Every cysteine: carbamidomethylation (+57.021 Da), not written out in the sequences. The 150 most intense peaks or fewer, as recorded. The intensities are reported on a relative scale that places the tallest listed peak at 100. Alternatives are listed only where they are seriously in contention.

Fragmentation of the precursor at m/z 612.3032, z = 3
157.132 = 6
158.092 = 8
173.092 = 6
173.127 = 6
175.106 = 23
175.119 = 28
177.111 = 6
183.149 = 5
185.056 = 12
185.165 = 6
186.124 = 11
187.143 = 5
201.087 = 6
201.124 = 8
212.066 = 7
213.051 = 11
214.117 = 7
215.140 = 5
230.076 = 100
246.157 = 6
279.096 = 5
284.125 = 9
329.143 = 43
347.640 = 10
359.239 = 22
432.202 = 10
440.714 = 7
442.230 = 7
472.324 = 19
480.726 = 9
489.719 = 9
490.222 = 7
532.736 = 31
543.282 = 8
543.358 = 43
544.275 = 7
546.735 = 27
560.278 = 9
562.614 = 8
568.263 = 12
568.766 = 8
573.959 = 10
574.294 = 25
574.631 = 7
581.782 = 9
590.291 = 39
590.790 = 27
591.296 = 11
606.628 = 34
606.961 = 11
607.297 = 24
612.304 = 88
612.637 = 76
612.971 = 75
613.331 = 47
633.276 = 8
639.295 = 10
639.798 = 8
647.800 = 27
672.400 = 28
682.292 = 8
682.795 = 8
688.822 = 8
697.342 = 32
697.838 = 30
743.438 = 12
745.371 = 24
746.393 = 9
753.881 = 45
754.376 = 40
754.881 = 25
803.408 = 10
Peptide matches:
1) DNVIVDLGNNAEALLAR, carrying a calcium ion in place of two protons (+37.947 Da) at an undetermined site [high]
Taxon: Pseudomonas aeruginosa
Observed mass: 1833.888 Da
Interpreted peaks: y1 (175.119) | y2 (246.157) | y3 (359.239) | y4 (472.324) | y5 (543.358) | y6 (672.400) | y7 (743.438) | y12++ (647.800) | y13++ (697.342) | y14++ (753.881) | y15++ (803.408) | y16+++ (573.959) | b2 (230.076) | b3 (329.143) | b4 (442.230) | y1-NH3 (158.092) | y12-NH3++ (639.295) | y13-NH3++ (688.822) | y14-NH3++ (745.371) | b2-H2O (212.066) | b2-NH3 (213.051) | prec-NH3+++ (606.628) | prec+++ (612.304) | internal AE-CO (173.092) | internal NV-CO (186.124) | internal AE (201.087) | internal NV (214.117) | prec-NH3+++ isotope (606.961) | prec+++ isotope (612.637) | prec+++ 2nd isotope (612.971) | y12-NH3++ isotope (639.798) | y13++ isotope (697.838) | y14++ isotope (754.376) | y14++ 2nd isotope (754.881)

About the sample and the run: Sampled organism(s): Pseudomonas aeruginosa PAO1. Sample conditions: material: cells; medium: M9 minimal medium; time: 16 h (mid-log phase). Proteolytic enzyme: trypsin. These spectra were measured on Q Exactive.